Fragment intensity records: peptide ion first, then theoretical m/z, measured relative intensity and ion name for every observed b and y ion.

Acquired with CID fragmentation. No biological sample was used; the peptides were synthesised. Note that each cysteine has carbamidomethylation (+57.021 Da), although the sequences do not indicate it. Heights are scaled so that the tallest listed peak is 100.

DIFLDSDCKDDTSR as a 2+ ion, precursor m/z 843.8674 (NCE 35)
262.15 1 y(2)
363.20 19 y(3)
376.19 29 b(3)
441.19 4 y(7)^2
478.23 18 y(4)
489.27 6 b(4)
542.22 14 y(9)^2
547.74 1 b(9)^2
593.25 15 y(5)
599.74 13 y(10)^2
604.30 4 b(5)
605.26 1 b(10)^2
656.28 30 y(11)^2
691.33 4 b(6)
713.30 1 b(12)^2
721.35 21 y(6)
729.81 100 y(12)^2
756.81 1 b(13)^2
786.35 43 y(13)^2
806.36 5 b(7)
881.38 42 y(7)
966.39 3 b(8)
996.41 17 y(8)
1083.44 55 y(9)
1094.48 2 b(9)
1198.46 52 y(10)
1209.51 19 b(10)
1311.55 16 y(11)
1324.54 25 b(11)
1425.58 1 b(12)
1458.62 7 y(12)
1512.62 1 b(13)

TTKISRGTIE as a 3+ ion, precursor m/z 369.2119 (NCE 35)
148.06 24 y(1)
203.10 5 b(2)
261.14 1 y(2)
266.16 1 b(5)^2
331.20 1 b(3)
331.68 1 y(6)^2
344.21 1 b(6)^2
372.72 1 b(7)^2
388.22 1 y(7)^2
419.21 1 y(4)
423.25 9 b(8)^2
444.28 1 b(4)
452.27 7 y(8)^2
479.79 100 b(9)^2
502.79 4 y(9)^2
531.31 1 b(5)
575.31 1 y(5)
662.35 1 y(6)
687.41 1 b(6)
744.44 1 b(7)
775.43 1 y(7)
845.48 1 b(8)

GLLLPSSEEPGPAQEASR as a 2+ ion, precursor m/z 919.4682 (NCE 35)
262.15 1 y(2)
284.20 9 b(3)
333.19 3 y(3)
397.28 8 b(4)
456.73 1 y(9)^2
462.23 4 y(4)
494.33 2 b(5)
521.25 1 y(10)^2
581.37 3 b(6)
590.29 4 y(5)
629.29 1 y(12)^2
661.33 1 y(6)
668.40 2 b(7)
721.33 100 y(14)^2
758.38 5 y(7)
777.87 38 y(15)^2
797.44 8 b(8)
815.40 4 y(8)
834.42 6 y(16)^2
890.96 7 y(17)^2
912.45 59 y(9)
926.48 3 b(9)
1023.54 4 b(10)
1041.50 24 y(10)
1080.56 3 b(11)
1170.54 8 y(11)
1177.61 1 b(12)
1248.65 6 b(13)
1257.57 6 y(12)
1344.60 4 y(13)
1376.71 2 b(14)
1441.66 88 y(14)
1505.75 3 b(15)
1554.74 2 y(15)
1576.79 1 b(16)
1663.82 2 b(17)

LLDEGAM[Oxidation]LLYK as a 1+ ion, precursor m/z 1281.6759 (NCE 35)
423.26 10 y(3)
471.24 3 b(4)
528.27 2 b(5)
536.34 28 y(4)
599.30 12 b(6)
683.38 21 y(5)
746.34 25 b(7)
754.42 7 y(6)
811.44 41 y(7)
859.42 42 b(8)
940.48 100 y(8)
972.51 37 b(9)
1055.51 31 y(9)
1135.57 28 b(10)
1168.59 2 y(10)

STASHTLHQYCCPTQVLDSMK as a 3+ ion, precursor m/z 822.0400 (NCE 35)
260.12 2 b(3)
278.15 1 y(2)
293.14 1 b(6)^2
297.15 1 y(5)^2
347.16 2 b(4)
365.19 18 y(3)
418.21 3 b(8)^2
461.24 5 y(8)^2
480.21 15 y(4)
482.24 27 b(9)^2
484.22 5 b(5)
563.77 29 b(10)^2
585.26 9 b(6)
589.78 16 y(10)^2
593.30 22 y(5)
643.78 45 b(11)^2
669.80 20 y(11)^2
692.36 20 y(6)
698.35 10 b(7)
723.80 62 b(12)^2
751.33 17 y(12)^2
772.32 11 b(13)^2
815.36 5 y(13)^2
822.85 1 b(14)^2
835.41 17 b(8)
883.89 21 y(14)^2
886.88 14 b(15)^2
921.47 10 y(8)
936.41 25 b(16)^2
940.43 17 y(15)^2
963.46 14 b(9)
990.95 14 y(16)^2
992.95 16 b(17)^2
1018.52 100 y(9)
1050.47 35 b(18)^2
1059.48 16 y(17)^2
1093.98 11 b(19)^2
1103.00 25 y(18)^2
1126.53 13 b(10)
1138.52 23 y(19)^2
1159.50 7 b(20)^2
1178.55 32 y(10)
1286.56 8 b(11)
1338.59 17 y(11)
1446.59 4 b(12)
1501.65 6 y(12)
1543.64 1 b(13)
1629.71 2 y(13)

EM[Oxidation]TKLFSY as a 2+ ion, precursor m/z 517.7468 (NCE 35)
182.08 40 y(1)
269.11 100 y(2)
277.09 4 b(2)
310.16 1 b(5)^2
329.18 1 y(5)^2
378.13 1 b(3)
379.71 1 y(6)^2
383.69 1 b(6)^2
416.18 24 y(3)
427.21 5 b(7)^2
453.23 2 y(7)^2
506.23 1 b(4)
529.27 15 y(4)
619.31 2 b(5)
657.36 20 y(5)
758.41 24 y(6)
766.38 11 b(6)
853.41 8 b(7)
905.44 1 y(7)

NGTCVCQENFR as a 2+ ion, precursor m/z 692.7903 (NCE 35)
273.12 4 b(3)
322.19 13 y(2)
347.17 1 y(5)^2
427.18 2 y(6)^2
433.15 4 b(4)
436.23 21 y(3)
532.22 9 b(5)
556.73 18 y(8)^2
565.27 22 y(4)
607.26 28 y(9)^2
635.77 16 y(10)^2
693.33 1 y(5)
820.31 4 b(7)
853.36 100 y(6)
949.35 5 b(8)
952.43 35 y(7)
1063.39 5 b(9)
1112.46 41 y(8)
1210.46 4 b(10)
1213.51 5 y(9)
1270.53 1 y(10)